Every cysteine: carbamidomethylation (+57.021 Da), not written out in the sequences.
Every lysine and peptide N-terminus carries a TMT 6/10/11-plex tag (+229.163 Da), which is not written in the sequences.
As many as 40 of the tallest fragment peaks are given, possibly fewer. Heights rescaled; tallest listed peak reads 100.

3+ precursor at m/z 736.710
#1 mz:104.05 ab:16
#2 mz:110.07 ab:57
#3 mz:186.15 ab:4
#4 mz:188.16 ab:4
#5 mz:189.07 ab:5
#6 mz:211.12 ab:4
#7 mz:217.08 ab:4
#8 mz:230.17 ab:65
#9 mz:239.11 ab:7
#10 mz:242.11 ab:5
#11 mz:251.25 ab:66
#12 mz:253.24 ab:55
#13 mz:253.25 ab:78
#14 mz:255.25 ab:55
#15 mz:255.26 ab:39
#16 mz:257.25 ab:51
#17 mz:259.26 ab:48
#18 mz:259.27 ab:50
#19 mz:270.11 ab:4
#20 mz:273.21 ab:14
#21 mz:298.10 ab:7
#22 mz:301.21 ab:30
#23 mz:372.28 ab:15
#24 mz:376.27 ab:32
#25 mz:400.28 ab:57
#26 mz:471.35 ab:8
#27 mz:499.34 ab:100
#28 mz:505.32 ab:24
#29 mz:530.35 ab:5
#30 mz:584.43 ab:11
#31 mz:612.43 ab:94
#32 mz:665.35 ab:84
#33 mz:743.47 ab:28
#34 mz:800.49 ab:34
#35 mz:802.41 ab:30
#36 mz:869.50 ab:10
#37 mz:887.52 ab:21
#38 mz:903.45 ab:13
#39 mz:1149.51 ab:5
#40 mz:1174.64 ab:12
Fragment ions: 376.27 -> y1 +K, 505.32 -> y2 +E, 665.35 -> y3 +C, 802.41 -> y4 +H, 903.45 -> y5 +T, 301.21 -> b1 +A, 400.28 -> b2 +V, 499.34 -> b3 +V, 612.43 -> b4 +I, 743.47 -> b5 +M, 800.49 -> b6 +G, 887.52 -> b7 +S, 1174.64 -> b10 +ATD, 869.50 -> b7-H2O, 273.21 -> a1, 372.28 -> a2, 471.35 -> a3, 584.43 -> a4, 189.07 -> internal MG, 211.12 -> internal TH-CO, 217.08 -> internal TD, 239.11 -> internal TH, 298.10 -> internal HC, 104.05 -> M immonium, 110.07 -> H immonium, 230.17 -> tag ion
First choice: AVVIMGSATDMTHCEK (prob. 99%)
Modifications: only the fixed ones
Formula: C87[13C]8H160N22[15N]2O29S3
Monoisotopic mass: 2207.1154 Da
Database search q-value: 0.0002
Source protein: Phosphoribosylaminoimidazole carboxylase / phosphoribosylaminoimidazole-succinocarboxamide synthase (MGAL_10B064041, A0A8B6DDU4)
Location: 269-284
Precursor neutral mass: 2207.108 Da

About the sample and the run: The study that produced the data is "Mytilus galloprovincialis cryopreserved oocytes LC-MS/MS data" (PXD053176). Sample: Mytilus galloprovincialis. The sample: material: oocytes; multiplexed conditions: seawater control, DMSO 1.5 M, ethylene glycol 1.5 M, each cryoprotectant with flash freezing or monitored slow freezing; fraction: 5. Cleaved with trypsin. Instrument: LTQ Orbitrap Elite.